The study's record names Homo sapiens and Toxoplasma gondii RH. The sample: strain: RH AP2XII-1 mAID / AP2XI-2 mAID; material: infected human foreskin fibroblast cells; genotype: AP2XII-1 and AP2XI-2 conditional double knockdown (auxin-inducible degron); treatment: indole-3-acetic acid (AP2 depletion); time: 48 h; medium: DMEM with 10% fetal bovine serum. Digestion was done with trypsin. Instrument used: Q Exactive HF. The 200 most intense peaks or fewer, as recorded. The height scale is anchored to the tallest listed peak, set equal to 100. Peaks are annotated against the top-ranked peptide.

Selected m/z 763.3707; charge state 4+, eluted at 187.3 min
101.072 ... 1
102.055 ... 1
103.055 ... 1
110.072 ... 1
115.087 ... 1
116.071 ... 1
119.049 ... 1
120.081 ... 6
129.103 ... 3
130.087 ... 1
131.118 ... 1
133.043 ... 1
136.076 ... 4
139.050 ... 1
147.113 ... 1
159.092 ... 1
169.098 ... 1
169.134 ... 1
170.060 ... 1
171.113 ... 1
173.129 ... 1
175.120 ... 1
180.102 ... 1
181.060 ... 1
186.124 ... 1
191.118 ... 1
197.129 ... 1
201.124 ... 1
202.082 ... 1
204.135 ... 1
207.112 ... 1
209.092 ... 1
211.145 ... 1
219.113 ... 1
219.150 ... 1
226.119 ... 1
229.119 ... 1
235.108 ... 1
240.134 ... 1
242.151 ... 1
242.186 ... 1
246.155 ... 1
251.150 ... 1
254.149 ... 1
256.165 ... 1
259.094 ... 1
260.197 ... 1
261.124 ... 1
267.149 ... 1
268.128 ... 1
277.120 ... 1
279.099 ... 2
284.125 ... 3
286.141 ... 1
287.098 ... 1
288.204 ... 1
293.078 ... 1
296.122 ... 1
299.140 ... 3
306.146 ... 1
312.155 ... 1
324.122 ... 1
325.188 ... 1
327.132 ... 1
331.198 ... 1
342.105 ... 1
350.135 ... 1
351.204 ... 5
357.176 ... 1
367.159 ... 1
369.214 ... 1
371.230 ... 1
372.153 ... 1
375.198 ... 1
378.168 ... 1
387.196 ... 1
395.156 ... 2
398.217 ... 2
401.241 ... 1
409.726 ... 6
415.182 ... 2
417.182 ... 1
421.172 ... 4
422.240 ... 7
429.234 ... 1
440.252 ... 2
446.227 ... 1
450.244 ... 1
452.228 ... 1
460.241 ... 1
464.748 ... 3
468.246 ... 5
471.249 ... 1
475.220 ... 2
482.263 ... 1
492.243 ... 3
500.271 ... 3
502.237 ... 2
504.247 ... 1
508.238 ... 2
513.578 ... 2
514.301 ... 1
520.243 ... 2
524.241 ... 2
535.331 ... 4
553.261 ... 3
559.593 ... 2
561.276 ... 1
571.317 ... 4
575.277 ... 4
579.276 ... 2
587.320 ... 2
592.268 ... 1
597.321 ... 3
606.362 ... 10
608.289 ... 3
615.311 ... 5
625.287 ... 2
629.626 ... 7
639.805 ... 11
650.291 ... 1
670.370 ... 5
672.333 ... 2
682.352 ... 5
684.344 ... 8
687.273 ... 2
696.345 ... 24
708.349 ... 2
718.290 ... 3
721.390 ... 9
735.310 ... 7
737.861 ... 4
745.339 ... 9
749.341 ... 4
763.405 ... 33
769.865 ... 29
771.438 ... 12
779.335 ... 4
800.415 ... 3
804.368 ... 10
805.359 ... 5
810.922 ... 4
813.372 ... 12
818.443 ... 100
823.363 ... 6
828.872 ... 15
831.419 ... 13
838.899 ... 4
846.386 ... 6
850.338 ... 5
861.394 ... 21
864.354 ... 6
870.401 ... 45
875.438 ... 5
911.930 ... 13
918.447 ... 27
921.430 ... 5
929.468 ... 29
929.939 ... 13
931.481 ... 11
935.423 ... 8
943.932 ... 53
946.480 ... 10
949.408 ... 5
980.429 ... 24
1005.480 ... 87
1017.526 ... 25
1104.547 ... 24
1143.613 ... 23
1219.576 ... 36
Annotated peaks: imm(Q) 101.072 | imm(E) 102.055 | imm(H) 110.072 | imm(F) 120.081 | y1-H2O+ 129.103 | y1-NH3+ 130.087 | y1+ 147.113 | int PV-CO 169.134 | y2-H2O+ 186.124 | int FA-CO 191.118 | int PV 197.129 | int SN 202.082 | y2+ 204.135 | int FA 219.113 | int QP 226.119 | b2+ 242.186 | int ALA 256.165 | int EE 259.094 | int PDA 284.125 | y3+ 351.204 | b3+ 371.230 | y8++ 409.726 | y4+ 422.240 | y9-H2O++ 464.748 | int PDALA 468.246 | b4-H2O+ 482.263 | b4+ 500.271 | b13+++ 513.578 | y5+ 535.331 | b10++ 575.277 | b5+ 597.321 | y6+ 606.362 | int PDALAF 615.311 | b16+++ 629.626 | b11++ 639.805 | int PVSNHD 650.291 | b12++ 696.345 | y7+ 721.390 | b13++ 769.865 | b14-H2O++ 804.368 | b14++ 813.372 | y8+ 818.443 | b15-H2O++ 861.394 | b15++ 870.401 | y9-NH3+ 929.468 | b16-NH3++ 935.423 | b16++ 943.932 | y10+ 1017.526
Proposed sequence: LKEEPVSNHDELM[Oxidation]SNFFAQPDALAFGK - confident
Modified residues: oxidation on M13 | Molecular formula: C136H204N34O44S | Calculated monoisotopic mass: 3049.4491 Da | Error: +1.5 ppm | Share of listed intensity explained: 46% | Cleavages seen: 20 of 26 | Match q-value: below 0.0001 | Order taken from the database: L1-K2, V6-D10, A18-Q19